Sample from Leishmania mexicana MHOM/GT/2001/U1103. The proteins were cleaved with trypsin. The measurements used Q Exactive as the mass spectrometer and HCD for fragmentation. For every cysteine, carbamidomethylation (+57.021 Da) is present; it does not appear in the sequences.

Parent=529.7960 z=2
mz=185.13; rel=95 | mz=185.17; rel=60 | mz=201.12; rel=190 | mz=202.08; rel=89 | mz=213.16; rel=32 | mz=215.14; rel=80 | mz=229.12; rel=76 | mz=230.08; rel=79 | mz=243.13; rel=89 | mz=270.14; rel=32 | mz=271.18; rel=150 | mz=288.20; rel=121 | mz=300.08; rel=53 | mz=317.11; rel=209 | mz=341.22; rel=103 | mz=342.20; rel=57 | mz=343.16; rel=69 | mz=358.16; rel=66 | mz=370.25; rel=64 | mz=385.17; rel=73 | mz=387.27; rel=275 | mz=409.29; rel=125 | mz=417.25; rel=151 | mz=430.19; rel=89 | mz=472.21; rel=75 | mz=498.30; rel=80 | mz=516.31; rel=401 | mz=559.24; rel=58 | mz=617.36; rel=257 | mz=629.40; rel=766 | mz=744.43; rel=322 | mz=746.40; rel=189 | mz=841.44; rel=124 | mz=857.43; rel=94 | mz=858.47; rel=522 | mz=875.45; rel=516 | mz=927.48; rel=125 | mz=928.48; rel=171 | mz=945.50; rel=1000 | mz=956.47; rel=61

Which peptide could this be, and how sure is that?
* ISNDLEVIR 0.99

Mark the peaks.
y8 945.50, y5 629.40, y7 858.47, y4 516.31, y6 744.43, y3 387.27, SND internal 317.11, b2 201.12, y8-NH3 928.48, y2-NH3 271.18, y8-H2O 927.48, y7-NH3 841.44, y2 288.20, LE internal 243.13, b4 430.19, SN internal 202.08, y4-H2O 498.30, LE-CO internal 215.14, ND internal 230.08, DL internal 229.12, NDLE internal 472.21, NDL internal 343.16, DLE internal 358.16, y3-NH3 370.25, VI-CO internal 185.17, LEV internal 342.20, VI internal 213.16
Likely co-fragmented peptide: AIEESILER [z=2] - b2 185.13, y3 417.25, y5 617.36, y6 746.40, y7 875.45